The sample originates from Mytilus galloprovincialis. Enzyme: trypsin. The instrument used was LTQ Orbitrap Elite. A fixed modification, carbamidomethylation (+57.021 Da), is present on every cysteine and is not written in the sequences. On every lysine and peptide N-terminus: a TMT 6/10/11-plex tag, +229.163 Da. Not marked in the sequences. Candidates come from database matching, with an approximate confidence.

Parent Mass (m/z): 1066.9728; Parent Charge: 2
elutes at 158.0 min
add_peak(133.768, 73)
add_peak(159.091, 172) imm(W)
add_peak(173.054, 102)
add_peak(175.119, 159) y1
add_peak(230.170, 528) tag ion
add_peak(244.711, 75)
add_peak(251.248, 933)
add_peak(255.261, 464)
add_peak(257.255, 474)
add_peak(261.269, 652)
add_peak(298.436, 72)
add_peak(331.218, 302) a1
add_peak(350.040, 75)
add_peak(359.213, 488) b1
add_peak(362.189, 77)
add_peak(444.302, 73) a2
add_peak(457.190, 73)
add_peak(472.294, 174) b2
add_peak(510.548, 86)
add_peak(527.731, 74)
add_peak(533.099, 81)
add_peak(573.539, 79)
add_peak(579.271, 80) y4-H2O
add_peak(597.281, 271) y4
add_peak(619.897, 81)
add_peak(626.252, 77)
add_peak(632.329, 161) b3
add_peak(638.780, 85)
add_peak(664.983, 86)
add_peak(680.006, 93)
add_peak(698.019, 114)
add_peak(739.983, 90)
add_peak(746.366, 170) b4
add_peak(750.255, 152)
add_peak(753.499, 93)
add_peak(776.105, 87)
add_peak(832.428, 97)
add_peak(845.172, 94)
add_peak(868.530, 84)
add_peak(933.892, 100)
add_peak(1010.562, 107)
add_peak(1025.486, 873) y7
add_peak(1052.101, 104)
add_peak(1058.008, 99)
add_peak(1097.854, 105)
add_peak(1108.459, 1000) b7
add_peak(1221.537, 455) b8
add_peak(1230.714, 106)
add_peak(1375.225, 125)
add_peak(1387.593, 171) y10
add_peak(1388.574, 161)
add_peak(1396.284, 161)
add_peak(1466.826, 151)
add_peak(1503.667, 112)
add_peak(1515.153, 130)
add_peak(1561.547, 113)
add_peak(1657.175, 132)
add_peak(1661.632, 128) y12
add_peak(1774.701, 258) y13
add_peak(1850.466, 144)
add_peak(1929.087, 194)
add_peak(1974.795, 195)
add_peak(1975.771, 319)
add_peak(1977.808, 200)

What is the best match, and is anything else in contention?
ELCNSCDLWEQMYR 99%

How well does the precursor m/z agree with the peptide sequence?
Calc. m/z 1066.9737, error -0.8 ppm.